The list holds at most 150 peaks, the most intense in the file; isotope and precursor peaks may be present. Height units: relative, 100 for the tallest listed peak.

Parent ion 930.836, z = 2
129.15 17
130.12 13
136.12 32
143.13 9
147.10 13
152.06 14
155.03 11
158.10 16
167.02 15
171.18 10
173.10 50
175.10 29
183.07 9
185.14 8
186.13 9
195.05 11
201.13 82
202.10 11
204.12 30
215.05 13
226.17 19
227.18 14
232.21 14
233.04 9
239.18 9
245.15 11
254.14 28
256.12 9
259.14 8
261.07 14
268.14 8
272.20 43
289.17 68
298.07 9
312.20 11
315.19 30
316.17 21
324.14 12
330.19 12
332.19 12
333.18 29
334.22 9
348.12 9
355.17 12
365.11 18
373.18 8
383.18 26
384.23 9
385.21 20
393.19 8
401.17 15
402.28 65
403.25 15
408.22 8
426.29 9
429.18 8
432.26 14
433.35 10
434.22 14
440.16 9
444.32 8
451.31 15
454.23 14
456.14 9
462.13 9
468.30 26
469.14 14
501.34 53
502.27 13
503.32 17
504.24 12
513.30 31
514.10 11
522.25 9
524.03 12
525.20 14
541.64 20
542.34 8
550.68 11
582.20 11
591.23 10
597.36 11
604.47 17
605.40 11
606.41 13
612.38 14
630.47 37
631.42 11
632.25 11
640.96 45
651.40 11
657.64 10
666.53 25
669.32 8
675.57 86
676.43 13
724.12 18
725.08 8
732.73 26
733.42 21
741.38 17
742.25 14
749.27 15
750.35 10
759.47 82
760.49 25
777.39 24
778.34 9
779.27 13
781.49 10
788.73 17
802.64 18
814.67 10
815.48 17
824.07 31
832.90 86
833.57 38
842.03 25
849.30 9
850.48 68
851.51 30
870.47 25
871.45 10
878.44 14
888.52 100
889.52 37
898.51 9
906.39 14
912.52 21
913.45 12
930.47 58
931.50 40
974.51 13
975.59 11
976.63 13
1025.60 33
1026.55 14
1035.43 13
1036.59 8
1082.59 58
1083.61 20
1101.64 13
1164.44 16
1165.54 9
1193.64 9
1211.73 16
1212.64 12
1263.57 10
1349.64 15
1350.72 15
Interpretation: AEDS[Phospho]S[Phospho]EGHEEEVLGGR (confidence 0.99)
Backbone bonds with an ion: 12 of 15; Organism: Mus musculus; Order taken from the database: A1-E2, S4-E6
Marked peaks:
m/z 173.10: a2
m/z 175.10: y1
m/z 183.07: b2-18
m/z 201.13: b2
m/z 232.21: y2
m/z 272.20: y3-17
m/z 289.17: y3
m/z 298.07: b3-18
m/z 316.17: b3
m/z 385.21: b4-98
m/z 402.28: y4
m/z 403.25: y4 M+1
m/z 501.34: y5
m/z 502.27: y5 M+1
m/z 513.30: y9^2
m/z 612.38: y6-18
m/z 630.47: y6
m/z 631.42: y6 M+1
m/z 640.96: y12-98^2
m/z 759.47: y7
m/z 760.49: y7 M+1
m/z 779.27: b6
m/z 870.47: y8-18
m/z 888.52: y8
m/z 889.52: y8 M+1
m/z 1025.60: y9
m/z 1026.55: y9 M+1
m/z 1082.59: y10
m/z 1083.61: y10 M+1
m/z 1193.64: y11-18

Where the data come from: The sample was obtained from Mus musculus. For these measurements the instrument was Orbitrap Fusion Lumos. Fragments were measured at unit resolution, so match them within 0.5 m/z.